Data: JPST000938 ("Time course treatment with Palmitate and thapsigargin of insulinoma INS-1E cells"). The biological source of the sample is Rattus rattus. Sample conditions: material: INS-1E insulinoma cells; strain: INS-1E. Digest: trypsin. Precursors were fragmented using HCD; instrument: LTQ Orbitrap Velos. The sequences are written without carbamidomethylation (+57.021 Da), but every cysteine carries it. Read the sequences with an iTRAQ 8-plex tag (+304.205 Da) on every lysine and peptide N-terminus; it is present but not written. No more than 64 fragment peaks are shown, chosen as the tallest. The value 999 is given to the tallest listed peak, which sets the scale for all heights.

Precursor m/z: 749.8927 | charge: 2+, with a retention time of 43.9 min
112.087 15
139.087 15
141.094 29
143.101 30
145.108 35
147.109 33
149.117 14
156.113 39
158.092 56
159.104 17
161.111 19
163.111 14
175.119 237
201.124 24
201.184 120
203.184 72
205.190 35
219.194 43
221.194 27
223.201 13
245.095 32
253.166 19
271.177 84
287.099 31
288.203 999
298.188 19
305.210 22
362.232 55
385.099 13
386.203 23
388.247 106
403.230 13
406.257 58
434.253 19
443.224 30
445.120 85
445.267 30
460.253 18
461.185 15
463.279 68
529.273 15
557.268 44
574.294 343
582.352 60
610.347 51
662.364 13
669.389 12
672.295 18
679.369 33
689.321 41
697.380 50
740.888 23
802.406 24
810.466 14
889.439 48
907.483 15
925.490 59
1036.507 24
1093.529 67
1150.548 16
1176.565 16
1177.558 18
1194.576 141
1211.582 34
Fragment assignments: 175.119 (y1); 288.203 (y2); 403.230 (y3); 460.253 (y4); 574.294 (y5); 689.321 (y6); 802.406 (y7); 889.439 (y8); 1036.507 (y9); 1093.529 (y10); 406.257 (b1); 463.279 (b2); 610.347 (b3); 697.380 (b4); 810.466 (b5); 925.490 (b6); 1211.582 (b9); 158.092 (y1-NH3); 271.177 (y2-NH3); 386.203 (y3-NH3); 443.224 (y4-NH3); 557.268 (y5-NH3); 672.295 (y6-NH3); 445.267 (b2-H2O); 679.369 (b4-H2O); 907.483 (b6-H2O); 582.352 (a3); 669.389 (a4); 740.888 (precursor-H2O++); 201.124 (internal SL); 287.099 (internal DNG); 112.087 (imm(R-NH3)); 305.210 (tag ion)
Peptide call: TGFSLDNGDLR, 0.99
Monoisotopic mass: 1497.7730 Da
Error: -1.5 ppm
Share of listed intensity explained: 70%
Cleavages seen: 10 of 10
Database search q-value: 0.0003
Protein match: NSFL1 cofactor p47 (Nsfl1c, O35987)
Residues: 189-199
Neutral mass: 1497.771 Da
Stretches of unproven order: none